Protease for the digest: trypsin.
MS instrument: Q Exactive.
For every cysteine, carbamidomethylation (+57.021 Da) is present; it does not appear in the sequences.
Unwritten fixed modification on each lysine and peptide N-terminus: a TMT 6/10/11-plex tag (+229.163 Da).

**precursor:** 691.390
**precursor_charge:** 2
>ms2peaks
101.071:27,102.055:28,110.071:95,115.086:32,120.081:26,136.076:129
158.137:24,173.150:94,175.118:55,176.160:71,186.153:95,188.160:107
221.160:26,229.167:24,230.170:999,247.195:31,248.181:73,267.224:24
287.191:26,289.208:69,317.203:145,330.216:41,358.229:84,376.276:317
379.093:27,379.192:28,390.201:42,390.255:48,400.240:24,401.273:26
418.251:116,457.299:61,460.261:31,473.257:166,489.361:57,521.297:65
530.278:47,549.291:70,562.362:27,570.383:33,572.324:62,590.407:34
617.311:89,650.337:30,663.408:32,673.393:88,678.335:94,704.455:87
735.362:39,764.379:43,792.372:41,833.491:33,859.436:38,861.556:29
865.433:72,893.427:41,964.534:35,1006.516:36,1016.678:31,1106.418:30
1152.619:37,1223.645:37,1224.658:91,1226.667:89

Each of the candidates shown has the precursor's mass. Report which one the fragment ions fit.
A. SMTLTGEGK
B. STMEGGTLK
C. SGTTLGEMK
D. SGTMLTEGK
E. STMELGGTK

Candidate B. Looking at matched b and y ions, we get 5 for A, 14 for B, 3 for C, 3 for D and 9 for E.

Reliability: 0.99
Peak identities: imm E = 102.055, whole tag = 230.170, a1 = 289.208, b1 = 317.203, y1 = 376.276, a2 = 390.255, b2-H2O = 400.240, b2 = 418.251, y2 = 489.361, a3 = 521.297, b3 = 549.291, y3 = 590.407, a4 = 650.337, b4 = 678.335, y5 = 704.455, b5 = 735.362, a6 = 764.379, b6 = 792.372, y6 = 833.491, a7 = 865.433, b7 = 893.427, y7 = 964.534, b8 = 1006.516